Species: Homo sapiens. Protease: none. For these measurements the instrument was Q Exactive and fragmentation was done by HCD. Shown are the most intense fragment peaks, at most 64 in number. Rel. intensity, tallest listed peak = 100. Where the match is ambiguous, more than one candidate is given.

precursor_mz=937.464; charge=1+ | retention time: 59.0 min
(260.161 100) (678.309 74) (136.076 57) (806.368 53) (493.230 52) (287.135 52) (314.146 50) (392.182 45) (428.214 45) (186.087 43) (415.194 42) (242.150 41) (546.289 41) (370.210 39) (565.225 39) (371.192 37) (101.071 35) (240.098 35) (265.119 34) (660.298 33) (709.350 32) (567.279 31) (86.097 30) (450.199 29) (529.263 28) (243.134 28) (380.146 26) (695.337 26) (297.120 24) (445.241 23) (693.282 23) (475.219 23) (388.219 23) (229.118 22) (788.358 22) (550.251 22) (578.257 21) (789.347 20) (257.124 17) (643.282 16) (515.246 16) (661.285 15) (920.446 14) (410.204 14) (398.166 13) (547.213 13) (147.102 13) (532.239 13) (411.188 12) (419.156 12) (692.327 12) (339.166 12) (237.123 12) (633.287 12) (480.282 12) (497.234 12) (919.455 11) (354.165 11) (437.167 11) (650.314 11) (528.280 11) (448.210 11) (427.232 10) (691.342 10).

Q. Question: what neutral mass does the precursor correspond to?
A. With 1.00728 as the proton mass, (m/z − 1.00728) × 1 = 936.457 Da.

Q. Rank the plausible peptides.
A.
1. IDYTGQQL, 99%

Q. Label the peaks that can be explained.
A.
  260.161 y2
  678.309 b6
  136.076 imm Y
  806.368 b7
  493.230 b4
  287.135 TGQ internal
  314.146 GQQ internal
  392.182 b3
  428.214 y4-NH3
  186.087 GQ internal
  415.194 TGQQ internal
  242.150 y2-H2O
  546.289 y5
  370.210 y3-H2O
  101.071 imm Q
  265.119 YT internal
  660.298 b6-H2O
  709.350 y6
  86.097 imm L/I
  450.199 YTGQ internal
  529.263 y5-NH3
  380.146 DYT internal
  445.241 y4
  475.219 b4-H2O
  388.219 y3
  229.118 b2
  788.358 b7-H2O
  550.251 b5
  789.347 b7-NH3
  257.124 QQ internal
  661.285 b6-NH3
  532.239 b5-H2O
  692.327 y6-NH3
  237.123 YT-CO internal
  919.455 precursor-H2O
  437.167 DYTG internal
  650.314 a6
  528.280 y5-H2O
  427.232 y4-H2O
  691.342 y6-H2O

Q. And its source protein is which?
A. NADH dehydrogenase [ubiquinone] 1 alpha subcomplex subunit 8 (NDUFA8, P51970), residues 89 to 96.

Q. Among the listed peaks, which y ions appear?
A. y2, y3, y4, y5 and y6.

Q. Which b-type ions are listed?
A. b2, b3, b4, b5, b6 and b7.